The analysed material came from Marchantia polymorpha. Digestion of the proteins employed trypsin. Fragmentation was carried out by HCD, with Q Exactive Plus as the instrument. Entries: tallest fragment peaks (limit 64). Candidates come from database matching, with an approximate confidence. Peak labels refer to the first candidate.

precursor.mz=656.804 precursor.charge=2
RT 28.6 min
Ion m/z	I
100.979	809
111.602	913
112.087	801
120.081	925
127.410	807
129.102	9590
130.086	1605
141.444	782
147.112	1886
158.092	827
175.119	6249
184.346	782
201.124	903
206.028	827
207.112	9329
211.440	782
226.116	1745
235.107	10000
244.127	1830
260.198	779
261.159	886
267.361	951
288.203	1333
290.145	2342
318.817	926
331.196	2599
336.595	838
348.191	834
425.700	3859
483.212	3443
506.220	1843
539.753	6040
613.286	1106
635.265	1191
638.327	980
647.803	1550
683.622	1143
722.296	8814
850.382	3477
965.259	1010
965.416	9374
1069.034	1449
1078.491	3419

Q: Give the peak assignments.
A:
* 175.119 = y1 +R
* 290.145 = y2 +D
* 506.220 = y4 +SE
* 635.265 = y5 +E
* 722.296 = y6 +S
* 850.382 = y7 +K
* 425.700 = y7++
* 965.416 = y8 +D
* 483.212 = y8++
* 1078.491 = y9 +I
* 539.753 = y9++
* 613.286 = y10++ +F
* 235.107 = b2 +SF
* 348.191 = b3 +I
* 158.092 = y1-NH3
* 207.112 = a2
* 647.803 = parent-H2O++
* 244.127 = int. DK
* 261.159 = int. FI
* 112.087 = immonium R-NH3
* 120.081 = immonium F

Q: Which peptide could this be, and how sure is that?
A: SFIDKSESEDR
Conf.: 0.99
Not ruled out: -

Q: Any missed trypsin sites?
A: Number missed: 1, directly after K5.